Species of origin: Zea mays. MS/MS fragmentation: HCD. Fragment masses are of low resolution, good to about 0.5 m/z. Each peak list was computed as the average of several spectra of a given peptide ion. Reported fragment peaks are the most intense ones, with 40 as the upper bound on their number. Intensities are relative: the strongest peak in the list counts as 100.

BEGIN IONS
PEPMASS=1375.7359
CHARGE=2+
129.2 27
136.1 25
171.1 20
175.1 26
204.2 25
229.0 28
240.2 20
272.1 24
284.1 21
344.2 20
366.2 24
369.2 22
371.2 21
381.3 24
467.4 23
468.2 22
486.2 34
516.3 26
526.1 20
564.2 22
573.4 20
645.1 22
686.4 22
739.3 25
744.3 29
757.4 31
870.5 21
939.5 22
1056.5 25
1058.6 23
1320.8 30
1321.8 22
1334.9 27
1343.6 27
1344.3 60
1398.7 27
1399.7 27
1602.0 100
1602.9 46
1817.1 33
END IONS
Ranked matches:
* EKLDSTM(+15.99)ISQPAIYVTSLAAVEVLR [99%]
Molecular formula: C121H204N30O40S; Backbone bonds with an ion: 12 of 24; Order not shown by the fragments: E1-L3, T6-I8, S9-Q10, P11-I13, Y14-V15, T16-S17, A20-V21, E22-L24
Matched peaks: 175.1 is y1; 516.3 is y4; 686.4 is y6; 757.4 is y7; 870.5 is y8; 1058.6 is y10; 1320.8 is y12; 1602.0 is y15; 1817.1 is y17; 371.2 is b3; 486.2 is b4; 573.4 is b5; 369.2 is y3-H2O; 739.3 is y7-H2O; 939.5 is y9-H2O; 240.2 is b2-H2O; 136.1 is immonium Y; 1321.8 is y12 M+1; 1602.9 is y15 M+1